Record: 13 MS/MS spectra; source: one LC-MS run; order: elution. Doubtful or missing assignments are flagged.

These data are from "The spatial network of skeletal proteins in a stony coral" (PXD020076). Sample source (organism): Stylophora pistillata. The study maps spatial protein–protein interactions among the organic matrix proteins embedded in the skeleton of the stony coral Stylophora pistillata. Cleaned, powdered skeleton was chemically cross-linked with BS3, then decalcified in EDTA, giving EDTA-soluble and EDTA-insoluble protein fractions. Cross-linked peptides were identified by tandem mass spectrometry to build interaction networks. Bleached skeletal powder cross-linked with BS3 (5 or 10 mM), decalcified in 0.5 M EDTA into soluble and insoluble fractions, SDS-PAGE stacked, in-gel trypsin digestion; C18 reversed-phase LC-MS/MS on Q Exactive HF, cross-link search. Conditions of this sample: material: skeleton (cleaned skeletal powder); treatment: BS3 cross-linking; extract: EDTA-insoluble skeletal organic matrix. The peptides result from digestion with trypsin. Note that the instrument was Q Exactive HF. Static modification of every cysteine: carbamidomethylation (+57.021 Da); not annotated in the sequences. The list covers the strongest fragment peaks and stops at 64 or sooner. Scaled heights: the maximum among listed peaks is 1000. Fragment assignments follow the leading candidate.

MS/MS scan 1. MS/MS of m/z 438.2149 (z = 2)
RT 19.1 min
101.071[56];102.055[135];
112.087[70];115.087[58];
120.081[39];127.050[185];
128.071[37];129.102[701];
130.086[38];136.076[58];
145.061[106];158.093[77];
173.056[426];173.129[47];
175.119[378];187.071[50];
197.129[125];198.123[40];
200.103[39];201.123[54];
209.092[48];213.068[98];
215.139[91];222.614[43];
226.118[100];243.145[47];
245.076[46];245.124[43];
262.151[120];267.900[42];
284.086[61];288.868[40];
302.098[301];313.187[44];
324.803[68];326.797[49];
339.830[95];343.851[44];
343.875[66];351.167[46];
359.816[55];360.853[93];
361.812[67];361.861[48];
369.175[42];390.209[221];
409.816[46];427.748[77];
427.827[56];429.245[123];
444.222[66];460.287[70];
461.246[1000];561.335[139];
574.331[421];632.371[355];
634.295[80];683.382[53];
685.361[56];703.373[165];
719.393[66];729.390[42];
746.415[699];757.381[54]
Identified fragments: 101.071: imm. Q | 102.055: imm. E | 112.087: imm. R-NH3 | 145.061: a2 | 158.093: y1-NH3 | 173.056: b2 | 175.119: y1 | 200.103: internal AQ | 222.614: y4-NH3++ | 245.076: internal DE | 245.124: y2-NH3 | 262.151: y2 | 284.086: b3-H2O | 302.098: b3 | 313.187: internal IAQ | 390.209: y3 | 444.222: y4-NH3 | 461.246: y4 | 574.331: y5 | 685.361: y6-H2O | 703.373: y6
Shortlist:
- GDEIAQSR | probable, 95%
Modified residues: none
Explained intensity: 47%
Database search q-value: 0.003
Species: Stylophora pistillata

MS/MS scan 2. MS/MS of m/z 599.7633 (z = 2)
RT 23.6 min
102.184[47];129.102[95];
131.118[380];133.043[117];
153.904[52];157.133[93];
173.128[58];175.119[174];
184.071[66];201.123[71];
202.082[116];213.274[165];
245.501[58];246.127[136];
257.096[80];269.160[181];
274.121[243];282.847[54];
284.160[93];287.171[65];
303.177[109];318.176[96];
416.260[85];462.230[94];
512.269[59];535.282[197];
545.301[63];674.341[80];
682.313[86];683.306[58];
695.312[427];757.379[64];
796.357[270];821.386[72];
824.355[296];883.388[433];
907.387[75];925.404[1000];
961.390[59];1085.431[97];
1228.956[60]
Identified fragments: 133.043: imm. C(cam) | 175.119: y1 | 246.127: a2 | 274.121: b2 | 535.282: y5 | 695.312: y6 | 824.355: y7 | 907.387: y8-H2O | 925.404: y8 | 1085.431: y9
Shortlist:
- LCTECSATTR | secure, 99%
Modified residues: only the fixed ones
Explained intensity: 45%
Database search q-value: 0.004
Species: Stylophora pistillata
Probable second peptide in the scan: GGSISGGGYGSGGGK [z=2] - 202.082: b3 | 318.176: y4 | 462.230: y6 | 682.313: y8 | 796.357: y10 | 883.388: y11

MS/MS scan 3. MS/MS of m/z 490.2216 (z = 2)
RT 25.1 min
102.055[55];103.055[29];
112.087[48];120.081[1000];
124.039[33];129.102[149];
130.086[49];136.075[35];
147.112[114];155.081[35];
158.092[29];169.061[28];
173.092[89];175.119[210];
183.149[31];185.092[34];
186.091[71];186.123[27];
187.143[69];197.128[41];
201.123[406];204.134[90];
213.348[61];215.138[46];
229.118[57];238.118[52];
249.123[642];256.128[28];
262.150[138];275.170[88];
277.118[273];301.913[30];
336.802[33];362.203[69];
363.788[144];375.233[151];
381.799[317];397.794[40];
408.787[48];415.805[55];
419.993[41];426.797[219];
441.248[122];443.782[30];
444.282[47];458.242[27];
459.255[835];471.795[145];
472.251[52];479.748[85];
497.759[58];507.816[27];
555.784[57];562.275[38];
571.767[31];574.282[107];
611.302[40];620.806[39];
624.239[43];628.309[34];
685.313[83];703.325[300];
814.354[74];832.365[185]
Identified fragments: 102.055: imm. E | 120.081: imm. F | 129.102: y1-H2O | 130.086: y1-NH3 | 147.112: y1 | 173.092: y4-NH3++ | 185.092: internal PS | 186.123: y2-H2O | 204.134: y2 | 238.118: internal PSA-H2O | 249.123: a2 | 256.128: internal PSA | 275.170: y3 | 277.118: b2 | 362.203: y4 | 441.248: y5-H2O | 459.255: y5 | 574.282: y6 | 685.313: y7-H2O | 703.325: y7 | 814.354: y8-H2O | 832.365: y8
Shortlist:
- FEEDPSAGK | secure, 99%
Modified residues: none
Explained intensity: 58%
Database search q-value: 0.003
Species: Stylophora pistillata

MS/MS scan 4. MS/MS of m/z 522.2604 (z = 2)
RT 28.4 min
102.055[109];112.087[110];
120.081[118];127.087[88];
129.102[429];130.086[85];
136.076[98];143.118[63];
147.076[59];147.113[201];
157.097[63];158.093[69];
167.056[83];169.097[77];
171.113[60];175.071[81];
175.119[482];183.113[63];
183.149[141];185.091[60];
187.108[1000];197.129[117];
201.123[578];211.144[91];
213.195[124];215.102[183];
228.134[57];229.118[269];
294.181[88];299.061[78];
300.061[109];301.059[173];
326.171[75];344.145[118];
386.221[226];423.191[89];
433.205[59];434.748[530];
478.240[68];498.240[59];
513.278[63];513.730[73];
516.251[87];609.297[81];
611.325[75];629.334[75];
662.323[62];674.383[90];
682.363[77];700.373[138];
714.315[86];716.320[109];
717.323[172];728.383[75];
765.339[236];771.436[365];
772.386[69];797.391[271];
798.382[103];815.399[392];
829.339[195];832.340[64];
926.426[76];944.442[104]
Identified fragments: -
Shortlist: unassigned

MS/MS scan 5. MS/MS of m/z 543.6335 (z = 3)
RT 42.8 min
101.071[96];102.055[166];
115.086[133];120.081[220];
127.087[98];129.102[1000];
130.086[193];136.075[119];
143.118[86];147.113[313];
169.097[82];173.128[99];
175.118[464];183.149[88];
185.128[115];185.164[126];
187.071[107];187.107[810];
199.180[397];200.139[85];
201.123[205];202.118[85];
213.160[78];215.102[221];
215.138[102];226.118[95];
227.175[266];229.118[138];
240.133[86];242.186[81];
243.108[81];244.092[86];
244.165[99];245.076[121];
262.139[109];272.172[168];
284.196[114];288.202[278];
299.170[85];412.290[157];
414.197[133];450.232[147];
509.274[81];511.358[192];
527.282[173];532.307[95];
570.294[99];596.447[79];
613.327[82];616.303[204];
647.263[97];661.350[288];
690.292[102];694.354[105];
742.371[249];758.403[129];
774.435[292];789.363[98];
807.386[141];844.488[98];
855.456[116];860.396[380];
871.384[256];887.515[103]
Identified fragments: 101.071: imm. Q | 102.055: imm. E | 129.102: y1-H2O | 130.086: y1-NH3 | 147.113: y1 | 242.186: b2 | 532.307: y4 | 613.327: b6 | 661.350: y5 | 694.354: y12++ | 742.371: b7 | 758.403: y13++ | 774.435: y6 | 855.456: b8 | 887.515: y7
Shortlist:
- LKGNAEEILEEQKK | secure, 99%
Modified residues: none
Explained intensity: 30%
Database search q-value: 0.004

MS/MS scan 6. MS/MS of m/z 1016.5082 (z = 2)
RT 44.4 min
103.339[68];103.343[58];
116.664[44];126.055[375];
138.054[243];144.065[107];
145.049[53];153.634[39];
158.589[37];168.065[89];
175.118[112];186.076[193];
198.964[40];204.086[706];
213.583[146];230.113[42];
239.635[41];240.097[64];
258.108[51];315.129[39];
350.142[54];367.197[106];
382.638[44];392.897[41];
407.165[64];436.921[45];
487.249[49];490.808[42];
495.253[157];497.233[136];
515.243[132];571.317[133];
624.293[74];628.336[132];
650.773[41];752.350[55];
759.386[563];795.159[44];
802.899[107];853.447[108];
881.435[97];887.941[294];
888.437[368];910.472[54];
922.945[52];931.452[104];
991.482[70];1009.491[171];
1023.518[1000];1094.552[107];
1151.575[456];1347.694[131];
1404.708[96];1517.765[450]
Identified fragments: -
Shortlist: no peptide assigned

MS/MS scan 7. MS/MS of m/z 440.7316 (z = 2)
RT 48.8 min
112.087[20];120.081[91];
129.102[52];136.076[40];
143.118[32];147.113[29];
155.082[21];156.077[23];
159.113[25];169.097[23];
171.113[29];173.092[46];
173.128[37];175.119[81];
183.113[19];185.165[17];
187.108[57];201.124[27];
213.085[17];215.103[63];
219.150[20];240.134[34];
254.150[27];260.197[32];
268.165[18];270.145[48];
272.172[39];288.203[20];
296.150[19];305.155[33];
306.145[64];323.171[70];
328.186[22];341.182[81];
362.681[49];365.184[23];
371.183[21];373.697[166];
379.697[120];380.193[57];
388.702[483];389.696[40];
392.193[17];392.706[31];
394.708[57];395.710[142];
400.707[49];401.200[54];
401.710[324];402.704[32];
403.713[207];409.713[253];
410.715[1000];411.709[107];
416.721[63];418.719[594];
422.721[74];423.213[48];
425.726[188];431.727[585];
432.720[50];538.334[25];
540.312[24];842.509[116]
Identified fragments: -
Shortlist: unidentified

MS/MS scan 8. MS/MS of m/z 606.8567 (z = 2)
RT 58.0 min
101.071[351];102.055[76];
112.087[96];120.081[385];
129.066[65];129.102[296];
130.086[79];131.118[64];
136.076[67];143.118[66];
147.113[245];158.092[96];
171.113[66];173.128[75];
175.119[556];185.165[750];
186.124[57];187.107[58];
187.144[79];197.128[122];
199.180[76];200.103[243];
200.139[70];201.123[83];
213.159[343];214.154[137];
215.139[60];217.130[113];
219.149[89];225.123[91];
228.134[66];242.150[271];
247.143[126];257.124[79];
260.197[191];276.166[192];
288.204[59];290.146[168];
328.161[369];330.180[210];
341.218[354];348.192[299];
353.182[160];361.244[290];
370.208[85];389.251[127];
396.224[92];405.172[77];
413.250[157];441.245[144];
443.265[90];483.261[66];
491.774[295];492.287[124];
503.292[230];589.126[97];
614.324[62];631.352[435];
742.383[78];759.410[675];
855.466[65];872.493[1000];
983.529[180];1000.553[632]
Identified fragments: 101.071: imm. Q | 112.087: imm. R-NH3 | 158.092: y1-NH3 | 175.119: y1 | 185.165: a2 | 187.144: internal LT-CO | 197.128: internal LT-H2O | 200.139: internal NL-CO | 213.159: b2 | 214.154: internal LQ-CO | 215.139: internal LT | 228.134: internal NL | 242.150: internal LQ | 257.124: internal QQ | 276.166: y2 | 341.218: b3 | 370.208: internal QLQ | 389.251: y3 | 491.774: y8-H2O++ | 503.292: y4 | 614.324: y5-NH3 | 631.352: y5 | 742.383: y6-NH3 | 759.410: y6 | 855.466: y7-NH3 | 872.493: y7 | 983.529: y8-NH3 | 1000.553: y8
Shortlist:
- VLQLQQNLTR | secure, 99%
Modified residues: none
Explained intensity: 60%
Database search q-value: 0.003

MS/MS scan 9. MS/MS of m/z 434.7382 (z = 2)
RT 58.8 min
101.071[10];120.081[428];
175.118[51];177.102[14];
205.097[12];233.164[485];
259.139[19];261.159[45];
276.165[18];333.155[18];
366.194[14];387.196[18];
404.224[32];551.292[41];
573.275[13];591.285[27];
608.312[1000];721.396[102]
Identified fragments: 101.071: imm. Q | 120.081: imm. F | 175.118: y1 | 177.102: internal GF-CO | 205.097: internal GF | 233.164: a2 | 259.139: y2-NH3 | 261.159: b2 | 276.165: y2 | 333.155: internal GFQ | 387.196: y3-NH3 | 404.224: y3 | 551.292: y4 | 591.285: y5-NH3 | 608.312: y5 | 721.396: y6
Shortlist:
- FIGFQTR | secure, 98%
Modified residues: none
Explained intensity: 99%
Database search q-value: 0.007
Species: Stylophora pistillata

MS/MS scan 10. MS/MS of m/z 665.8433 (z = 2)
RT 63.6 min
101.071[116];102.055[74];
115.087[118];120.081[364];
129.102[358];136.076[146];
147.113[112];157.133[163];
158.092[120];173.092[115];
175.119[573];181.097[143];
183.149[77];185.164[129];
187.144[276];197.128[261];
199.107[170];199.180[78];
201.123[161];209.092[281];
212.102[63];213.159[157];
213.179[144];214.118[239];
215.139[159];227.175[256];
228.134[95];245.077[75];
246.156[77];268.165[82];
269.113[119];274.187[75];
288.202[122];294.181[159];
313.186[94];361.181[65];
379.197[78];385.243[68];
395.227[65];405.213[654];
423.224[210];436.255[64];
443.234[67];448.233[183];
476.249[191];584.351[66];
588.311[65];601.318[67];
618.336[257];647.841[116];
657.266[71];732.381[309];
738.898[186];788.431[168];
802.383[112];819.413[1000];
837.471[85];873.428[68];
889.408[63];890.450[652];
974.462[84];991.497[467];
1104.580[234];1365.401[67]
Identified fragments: 102.055: a1 | 158.092: y1-NH3 | 173.092: internal TA | 175.119: y1 | 187.144: internal LT-CO | 197.128: internal LT-H2O | 199.107: a2 | 209.092: b2-H2O | 215.139: internal LT | 288.202: y2 | 423.224: b4-H2O | 448.233: y3 | 601.318: y11++ | 618.336: y5 | 732.381: y6 | 802.383: y7-NH3 | 819.413: y7 | 873.428: y8-NH3 | 890.450: y8 | 974.462: y9-NH3 | 991.497: y9 | 1104.580: y10
Shortlist:
- EPLTASNGLCLR | secure, 99%
Modified residues: only the fixed ones
Explained intensity: 50%
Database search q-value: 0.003
Species: Stylophora pistillata

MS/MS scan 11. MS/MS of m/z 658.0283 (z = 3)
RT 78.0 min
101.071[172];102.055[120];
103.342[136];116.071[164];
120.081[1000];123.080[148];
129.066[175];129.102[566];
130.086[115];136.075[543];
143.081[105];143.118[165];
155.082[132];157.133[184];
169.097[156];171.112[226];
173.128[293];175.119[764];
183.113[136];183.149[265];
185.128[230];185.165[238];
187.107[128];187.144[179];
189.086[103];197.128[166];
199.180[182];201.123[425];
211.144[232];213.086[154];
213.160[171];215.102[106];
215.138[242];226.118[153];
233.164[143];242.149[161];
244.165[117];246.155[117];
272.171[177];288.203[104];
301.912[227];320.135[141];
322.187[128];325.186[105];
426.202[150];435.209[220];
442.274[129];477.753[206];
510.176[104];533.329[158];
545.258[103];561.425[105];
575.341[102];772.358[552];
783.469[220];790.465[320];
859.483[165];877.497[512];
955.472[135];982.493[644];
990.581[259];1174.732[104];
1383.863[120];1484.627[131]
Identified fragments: -
Shortlist: no reliable match

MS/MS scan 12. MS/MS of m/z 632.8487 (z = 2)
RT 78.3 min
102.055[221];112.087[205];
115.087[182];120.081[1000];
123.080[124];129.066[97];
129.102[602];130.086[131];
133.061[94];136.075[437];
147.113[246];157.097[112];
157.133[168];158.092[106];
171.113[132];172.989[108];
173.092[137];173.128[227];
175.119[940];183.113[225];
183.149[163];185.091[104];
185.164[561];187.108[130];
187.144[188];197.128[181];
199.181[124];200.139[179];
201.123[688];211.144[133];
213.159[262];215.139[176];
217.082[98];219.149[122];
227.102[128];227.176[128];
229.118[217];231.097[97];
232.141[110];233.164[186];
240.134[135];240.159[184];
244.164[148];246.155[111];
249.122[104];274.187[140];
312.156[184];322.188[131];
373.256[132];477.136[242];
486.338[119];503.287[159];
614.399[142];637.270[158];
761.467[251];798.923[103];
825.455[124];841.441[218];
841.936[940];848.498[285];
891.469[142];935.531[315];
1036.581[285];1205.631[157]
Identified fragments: 102.055: a1 | 112.087: imm. R-NH3 | 120.081: imm. F | 158.092: y1-NH3 | 175.119: y1 | 201.123: a2 | 229.118: b2 | 274.187: y2 | 312.156: b3-H2O | 373.256: y3 | 486.338: y4 | 614.399: y5 | 761.467: y6 | 848.498: y7 | 935.531: y8 | 1036.581: y9
Shortlist:
- EVTSSFQLVVR | secure, 99%
Modified residues: none
Explained intensity: 36%
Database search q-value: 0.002
Species: Stylophora pistillata

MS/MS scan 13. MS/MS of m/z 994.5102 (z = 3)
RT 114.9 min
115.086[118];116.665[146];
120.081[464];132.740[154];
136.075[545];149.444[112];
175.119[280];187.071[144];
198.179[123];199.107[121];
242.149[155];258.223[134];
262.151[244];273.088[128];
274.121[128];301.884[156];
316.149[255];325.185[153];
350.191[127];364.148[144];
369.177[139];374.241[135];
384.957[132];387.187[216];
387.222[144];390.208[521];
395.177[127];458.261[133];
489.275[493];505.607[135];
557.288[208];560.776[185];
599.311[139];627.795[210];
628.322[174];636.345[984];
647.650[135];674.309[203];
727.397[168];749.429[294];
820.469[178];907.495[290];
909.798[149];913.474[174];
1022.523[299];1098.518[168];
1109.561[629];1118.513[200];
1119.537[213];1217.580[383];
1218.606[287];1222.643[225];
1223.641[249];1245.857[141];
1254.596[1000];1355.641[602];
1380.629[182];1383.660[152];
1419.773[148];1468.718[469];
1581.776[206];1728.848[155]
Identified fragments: -
Shortlist: not identified